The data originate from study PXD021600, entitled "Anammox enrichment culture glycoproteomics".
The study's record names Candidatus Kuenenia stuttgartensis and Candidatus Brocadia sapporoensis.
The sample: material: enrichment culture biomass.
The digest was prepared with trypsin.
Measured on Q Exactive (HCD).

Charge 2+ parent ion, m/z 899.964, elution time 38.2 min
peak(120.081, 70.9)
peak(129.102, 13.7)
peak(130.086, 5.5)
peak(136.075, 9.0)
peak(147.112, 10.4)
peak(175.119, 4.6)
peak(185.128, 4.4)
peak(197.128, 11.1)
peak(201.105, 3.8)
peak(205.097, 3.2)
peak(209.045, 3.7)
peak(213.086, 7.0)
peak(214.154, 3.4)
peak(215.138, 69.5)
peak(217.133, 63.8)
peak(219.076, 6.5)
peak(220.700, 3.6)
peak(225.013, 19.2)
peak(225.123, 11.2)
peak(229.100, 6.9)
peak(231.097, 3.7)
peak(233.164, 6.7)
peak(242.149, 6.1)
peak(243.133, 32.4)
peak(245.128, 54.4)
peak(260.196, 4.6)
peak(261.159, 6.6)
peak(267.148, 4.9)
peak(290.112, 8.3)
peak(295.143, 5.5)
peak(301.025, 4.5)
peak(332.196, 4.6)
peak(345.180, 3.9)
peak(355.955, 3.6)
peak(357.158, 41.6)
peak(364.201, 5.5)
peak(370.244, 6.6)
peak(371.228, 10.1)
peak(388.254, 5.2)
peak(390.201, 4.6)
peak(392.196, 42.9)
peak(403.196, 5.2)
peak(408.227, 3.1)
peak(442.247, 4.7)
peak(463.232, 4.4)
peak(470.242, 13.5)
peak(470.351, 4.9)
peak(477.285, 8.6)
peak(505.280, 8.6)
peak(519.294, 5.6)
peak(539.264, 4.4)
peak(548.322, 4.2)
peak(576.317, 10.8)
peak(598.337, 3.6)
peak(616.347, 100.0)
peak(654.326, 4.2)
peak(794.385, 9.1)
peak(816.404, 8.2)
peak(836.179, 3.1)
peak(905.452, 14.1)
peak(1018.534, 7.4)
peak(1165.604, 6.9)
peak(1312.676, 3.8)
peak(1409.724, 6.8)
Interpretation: ELFPFFIAW[+31.9898]PMQLK, 90%
Formula: C90H127N17O20S
Intensity explained: 84%
Backbone bonds with an ion: 11 of 13
Order taken from the database: E1-L2, A8-W9
Annotated peaks: 616.347 [y5+], 120.081 [immonium F], 215.138 [a2+], 217.133 [internal-FP-CO], 245.128 [internal-FP], 392.196 [internal-FPF], 357.158 [internal-PMQ], 243.133 [b2+], 905.452 [y7+], 129.102 [y1-H2O+], 470.242 [internal-PMQL], 225.123 [b2-H2O+], 576.317 [internal-PFFIA], 147.112 [y1+], 371.228 [y3-NH3+], 794.385 [internal-PFFIAW[+31.9898]], 505.280 [internal-LFPF], 290.112 [internal-AW[+31.9898]], 1018.534 [y8+], 229.100 [internal-PM], 1165.604 [y9+], 1409.724 [y11+], 233.164 [internal-LF-CO], 261.159 [internal-LF], 370.244 [y3-H2O+], 242.149 [internal-QL], 519.294 [y4+], 295.143 [internal-FF], 130.086 [y1-NH3+], 388.254 [y3+], 403.196 [internal-IAW[+31.9898]], 267.148 [internal-FF-CO], 332.196 [internal-FIA], 390.201 [b3+], 260.196 [y2+], 185.128 [internal-IA], 539.264 [internal-FPFF], 1312.676 [y10+], 201.105 [internal-PM-CO], 214.154 [internal-QL-CO], 408.227 [internal-FFI]